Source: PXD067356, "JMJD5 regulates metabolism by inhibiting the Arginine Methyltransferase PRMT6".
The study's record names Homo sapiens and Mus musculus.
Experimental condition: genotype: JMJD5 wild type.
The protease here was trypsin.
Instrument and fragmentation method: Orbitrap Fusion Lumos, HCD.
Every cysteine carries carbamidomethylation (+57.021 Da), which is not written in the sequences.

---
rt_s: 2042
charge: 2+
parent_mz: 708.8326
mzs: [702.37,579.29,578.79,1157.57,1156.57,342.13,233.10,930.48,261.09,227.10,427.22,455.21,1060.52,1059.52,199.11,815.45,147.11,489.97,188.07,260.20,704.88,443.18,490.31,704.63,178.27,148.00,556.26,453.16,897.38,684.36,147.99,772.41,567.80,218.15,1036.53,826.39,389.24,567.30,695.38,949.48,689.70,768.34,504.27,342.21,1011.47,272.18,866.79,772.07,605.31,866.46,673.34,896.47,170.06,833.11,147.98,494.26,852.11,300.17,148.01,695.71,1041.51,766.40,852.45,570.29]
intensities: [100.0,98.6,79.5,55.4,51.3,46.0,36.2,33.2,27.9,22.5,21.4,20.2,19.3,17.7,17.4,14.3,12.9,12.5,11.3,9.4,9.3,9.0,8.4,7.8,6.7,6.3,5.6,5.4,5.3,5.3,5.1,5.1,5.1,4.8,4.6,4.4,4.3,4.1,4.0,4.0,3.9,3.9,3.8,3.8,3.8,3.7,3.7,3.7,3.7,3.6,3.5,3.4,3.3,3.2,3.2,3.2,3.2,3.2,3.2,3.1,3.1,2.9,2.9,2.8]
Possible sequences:
1. MEPEDIPTDELK 99%
Modifications: none | Formula: C60H97N13O24S | Monoisotopic mass: 1415.6490 Da | Error: +1.2 ppm | Cleavages seen: 10 of 11 | Taxon: Homo sapiens | Order taken from the database: M1-E2
Marked peaks:
147.11 → y1
260.20 → y2
389.24 → y3
504.27 → y4
605.31 → y5
702.37 → y6
815.45 → y7
930.48 → y8
1059.52 → y9
1156.57 → y10
578.79 → y10 2+
261.09 → b2
684.36 → y6-H2O
1041.51 → y9-H2O
233.10 → a2
199.11 → int. PT
227.10 → int. EP
342.13 → int. PED
427.22 → int. DIPT
443.18 → int. PTDE
455.21 → int. PEDI
556.26 → int. PTDEL
579.29 → y10 2+ iso1
1060.52 → y9 iso1
1157.57 → y10 iso1